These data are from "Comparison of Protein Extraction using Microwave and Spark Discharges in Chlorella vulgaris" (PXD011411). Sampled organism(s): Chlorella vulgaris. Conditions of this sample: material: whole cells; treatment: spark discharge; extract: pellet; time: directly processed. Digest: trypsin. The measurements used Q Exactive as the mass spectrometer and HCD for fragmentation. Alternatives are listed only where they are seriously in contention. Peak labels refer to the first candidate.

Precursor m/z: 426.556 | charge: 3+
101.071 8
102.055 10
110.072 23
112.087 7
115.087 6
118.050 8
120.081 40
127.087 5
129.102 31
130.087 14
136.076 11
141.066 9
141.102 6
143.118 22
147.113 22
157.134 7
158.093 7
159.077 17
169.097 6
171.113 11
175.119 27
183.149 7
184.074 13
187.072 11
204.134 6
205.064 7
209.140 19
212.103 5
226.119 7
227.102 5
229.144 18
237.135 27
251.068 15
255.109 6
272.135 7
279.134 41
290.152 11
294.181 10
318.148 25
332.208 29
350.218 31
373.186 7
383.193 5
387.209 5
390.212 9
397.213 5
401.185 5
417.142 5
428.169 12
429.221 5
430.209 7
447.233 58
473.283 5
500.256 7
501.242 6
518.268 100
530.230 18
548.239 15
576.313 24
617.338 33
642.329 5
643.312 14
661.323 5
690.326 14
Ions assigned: y5 at 518.268; y4 at 447.233; y6 at 617.338; y1 at 175.119; b3 at 318.148; b5-H2O at 530.230; b5 at 548.239; b6-H2O at 643.312; a3 at 290.152; imm(E) at 102.055; b2-CH4SO at 141.066; y3 at 390.212; y4-NH3 at 430.209; y1-NH3 at 158.093; y2-NH3 at 272.135; y3-NH3 at 373.186; b2 at 205.064; y5-H2O at 500.256; imm(R-NH3) at 112.087; y5-NH3 at 501.242; b6 at 661.323; b4-CH4SO at 383.193; y4-H2O at 429.221
Best candidate: M[Oxidation]GIETIVAGTNR
Match confidence: high
Other contenders: -
Molecular formula: C52H92N16O19S | Monoisotopic mass: 1276.6445 Da | Share of listed intensity explained: 41% | Backbone bonds with an ion: 8 of 11 | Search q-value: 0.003 | Protein: PARP-type domain-containing protein (D9Q98_010164, A0A9D4TMZ4) | Location: 33-44 | Taxon: Chlorella vulgaris